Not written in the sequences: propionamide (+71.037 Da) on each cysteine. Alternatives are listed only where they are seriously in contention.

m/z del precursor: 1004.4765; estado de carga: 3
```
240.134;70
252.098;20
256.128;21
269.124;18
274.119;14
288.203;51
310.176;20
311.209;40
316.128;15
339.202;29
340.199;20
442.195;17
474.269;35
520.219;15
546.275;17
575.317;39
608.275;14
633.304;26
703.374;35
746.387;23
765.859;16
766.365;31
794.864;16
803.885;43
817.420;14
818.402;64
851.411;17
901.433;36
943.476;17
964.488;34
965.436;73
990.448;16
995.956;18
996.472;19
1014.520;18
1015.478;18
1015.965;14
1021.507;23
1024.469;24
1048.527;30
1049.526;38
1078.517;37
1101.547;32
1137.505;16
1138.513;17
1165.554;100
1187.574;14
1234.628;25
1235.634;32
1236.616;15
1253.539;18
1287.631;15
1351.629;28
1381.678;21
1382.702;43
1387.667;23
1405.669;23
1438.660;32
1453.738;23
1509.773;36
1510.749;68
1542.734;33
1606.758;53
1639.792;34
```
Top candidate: AFPTFCLLGPEGTPASWSLM[+15.9949]DQTGEIR [very high]
PTMs: oxidation on M20
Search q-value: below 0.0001
Neutral mass: 3010.408 Da
Residues whose order the peaks leave open: A1-L7, P10-T13, P14-A15, G24-E25, I26-R27
Peak identities:
```
240.134;70 <unassigned>
252.098;20 <unassigned>
256.128;21 <GTP internal>
269.124;18 <unassigned>
274.119;14 <SW internal>
288.203;51 <y2>
310.176;20 <unassigned>
311.209;40 <unassigned>
316.128;15 <unassigned>
339.202;29 <unassigned>
340.199;20 <unassigned>
442.195;17 <unassigned>
474.269;35 <y4>
520.219;15 <PTFC internal>
546.275;17 <b5-H2O>
575.317;39 <y5>
608.275;14 <unassigned>
633.304;26 <PTFCL internal>
703.374;35 <y6>
746.387;23 <PTFCLL internal>
765.859;16 <unassigned>
766.365;31 <unassigned>
794.864;16 <y14-H2O++>
803.885;43 <y14++>
817.420;14 <unassigned>
818.402;64 <y7>
851.411;17 <b7>
901.433;36 <y8-CH4SO>
943.476;17 <unassigned>
964.488;34 <b8>
965.436;73 <y8>
990.448;16 <unassigned>
995.956;18 <y18++>
996.472;19 <unassigned>
1014.520;18 <y9-CH4SO>
1015.478;18 <y19-H2O++>
1015.965;14 <y19-NH3++>
1021.507;23 <b9>
1024.469;24 <y19++>
1048.527;30 <unassigned>
1049.526;38 <unassigned>
1078.517;37 <y9>
1101.547;32 <y10-CH4SO>
1137.505;16 <unassigned>
1138.513;17 <unassigned>
1165.554;100 <y10>
1187.574;14 <unassigned>
1234.628;25 <unassigned>
1235.634;32 <unassigned>
1236.616;15 <unassigned>
1253.539;18 <unassigned>
1287.631;15 <y11-CH4SO>
1351.629;28 <y11>
1381.678;21 <unassigned>
1382.702;43 <unassigned>
1387.667;23 <b13-H2O>
1405.669;23 <b13>
1438.660;32 <y12>
1453.738;23 <unassigned>
1509.773;36 <unassigned>
1510.749;68 <unassigned>
1542.734;33 <unassigned>
1606.758;53 <y14>
1639.792;34 <unassigned>
```

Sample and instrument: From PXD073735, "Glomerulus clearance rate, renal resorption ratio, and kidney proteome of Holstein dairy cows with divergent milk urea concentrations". Taxon: Bos taurus. Recorded for this sample: strain: German Holstein; material: kidney cortex and medulla; medium: total mixed ration, 15% crude protein. The digest was prepared with trypsin. Source instrument: Q Exactive HF.